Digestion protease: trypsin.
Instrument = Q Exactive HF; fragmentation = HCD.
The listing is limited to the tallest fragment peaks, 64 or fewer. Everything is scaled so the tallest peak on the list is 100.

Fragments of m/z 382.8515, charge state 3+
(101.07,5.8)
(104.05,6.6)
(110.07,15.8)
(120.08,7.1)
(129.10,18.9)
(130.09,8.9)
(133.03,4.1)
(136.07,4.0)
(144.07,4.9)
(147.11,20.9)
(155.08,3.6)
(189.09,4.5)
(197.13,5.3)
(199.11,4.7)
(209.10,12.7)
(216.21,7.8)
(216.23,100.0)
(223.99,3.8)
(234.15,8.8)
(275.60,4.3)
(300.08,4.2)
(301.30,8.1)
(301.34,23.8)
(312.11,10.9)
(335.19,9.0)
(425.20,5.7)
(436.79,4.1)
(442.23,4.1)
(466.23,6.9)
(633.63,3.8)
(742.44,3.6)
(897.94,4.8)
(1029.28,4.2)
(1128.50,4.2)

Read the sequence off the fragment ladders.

Precursor (3+) at m/z 382.8515: neutral mass 1145.533 Da.

We read the y series from the C-terminus, starting from water plus a proton (19.018):
y1 147.11: +128.09 = K
y2 234.15: +87.04 = S
y3 335.19: +101.04 = T
y4 466.23: +131.04 = M
Final y -> MH+: 680.31 = a stretch of undetermined residues

With a proton (1.007) as the starting point, the b ladder from the N-terminus reads:
b2 209.10: +208.09 = a gap that fits A + H (order open)
b3 312.11: +103.01 = C
b4 425.20: +113.09 = L/I

b 425.20 plus y 466.23 differs from the neutral mass plus two protons by 256.12 = maybe Q + Q

So far the sequence reads [gap 208.09]CL[gap 256.12]MTSK, with masses in place of the unread parts. Mass does not tell L from I, so L stands for either.

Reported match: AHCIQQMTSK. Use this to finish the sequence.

AH accounts for the 208.09 gap (calc. 208.096).
QQ accounts for the 256.12 gap (calc. 256.117).
The whole peptide comes to 1145.532 Da, against 1145.533 measured.

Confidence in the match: very strong, 99%
Peak labels:
101.07	imm. Q
104.05	imm. M
110.07	imm. H
129.10	y(1)-H2O
130.09	y(1)-NH3
147.11	y(1)
209.10	b(2)
234.15	y(2)
312.11	b(3)
335.19	y(3)
425.20	b(4)
466.23	y(4)